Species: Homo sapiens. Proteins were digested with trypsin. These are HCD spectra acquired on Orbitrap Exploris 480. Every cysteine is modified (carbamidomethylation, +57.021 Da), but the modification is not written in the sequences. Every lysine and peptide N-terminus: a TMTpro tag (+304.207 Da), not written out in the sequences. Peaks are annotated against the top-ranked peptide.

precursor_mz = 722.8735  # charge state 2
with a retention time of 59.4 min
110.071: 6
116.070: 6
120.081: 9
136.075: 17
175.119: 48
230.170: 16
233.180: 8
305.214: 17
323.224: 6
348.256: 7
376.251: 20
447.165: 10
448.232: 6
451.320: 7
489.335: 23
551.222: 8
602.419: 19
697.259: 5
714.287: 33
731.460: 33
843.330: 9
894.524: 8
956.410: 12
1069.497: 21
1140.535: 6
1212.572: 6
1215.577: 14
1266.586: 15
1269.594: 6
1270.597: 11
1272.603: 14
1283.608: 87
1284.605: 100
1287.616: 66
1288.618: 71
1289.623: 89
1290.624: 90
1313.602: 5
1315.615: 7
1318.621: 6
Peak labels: 175.119 y1 +R; 551.222 y4 +SCE; 714.287 y5 +Y; 843.330 y6 +E; 956.410 y7 +I; 1069.497 y8 +L; 376.251 b1 +A; 489.335 b2 +L; 602.419 b3 +I; 731.460 b4 +E; 894.524 b5 +Y; 447.165 y3-NH3; 697.259 y5-NH3; 348.256 a1; 136.075 immonium Y; 305.214 cleaved tag
Match: ALIEYSCER [secure]
Modifications: only the fixed ones | Molecular formula: C56[13C]7H102N14[15N]2O20S | Matched intensity: 31% | Organism: Homo sapiens | Precursor neutral mass: 1443.732 Da